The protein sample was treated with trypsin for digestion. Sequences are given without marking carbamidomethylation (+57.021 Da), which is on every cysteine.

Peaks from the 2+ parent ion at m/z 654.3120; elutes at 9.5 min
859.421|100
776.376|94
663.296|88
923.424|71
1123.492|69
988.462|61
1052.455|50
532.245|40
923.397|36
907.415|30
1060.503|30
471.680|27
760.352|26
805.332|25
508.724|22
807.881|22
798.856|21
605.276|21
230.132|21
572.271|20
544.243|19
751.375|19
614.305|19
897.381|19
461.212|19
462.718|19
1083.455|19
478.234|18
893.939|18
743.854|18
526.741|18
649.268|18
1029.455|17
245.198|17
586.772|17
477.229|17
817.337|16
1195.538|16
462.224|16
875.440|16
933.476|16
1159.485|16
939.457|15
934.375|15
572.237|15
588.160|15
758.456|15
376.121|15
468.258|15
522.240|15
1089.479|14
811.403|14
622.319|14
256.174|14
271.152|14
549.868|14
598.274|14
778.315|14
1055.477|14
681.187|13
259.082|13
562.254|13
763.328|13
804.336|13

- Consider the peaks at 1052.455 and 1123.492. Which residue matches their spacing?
  With a residue mass of 71.037, alanine (A) matches the gap of 71.037.

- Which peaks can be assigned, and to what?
  477.229 (y4), 526.741 (y9^2), 532.245 (b5), 562.254 (y10^2), 663.296 (y6), 760.352 (b7), 776.376 (y7), 859.421 (y8-CH4SO), 923.424 (y8), 988.462 (y9-CH4SO), 1029.455 (b10-H2O), 1052.455 (y9), 1123.492 (y10)

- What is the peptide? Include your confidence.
  1) LAAEM[+15.9949]LDASENK (99%)

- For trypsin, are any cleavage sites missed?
  Zero.

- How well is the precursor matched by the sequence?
  Using the theoretical m/z of 654.3110, one obtains an error of +1.5 ppm.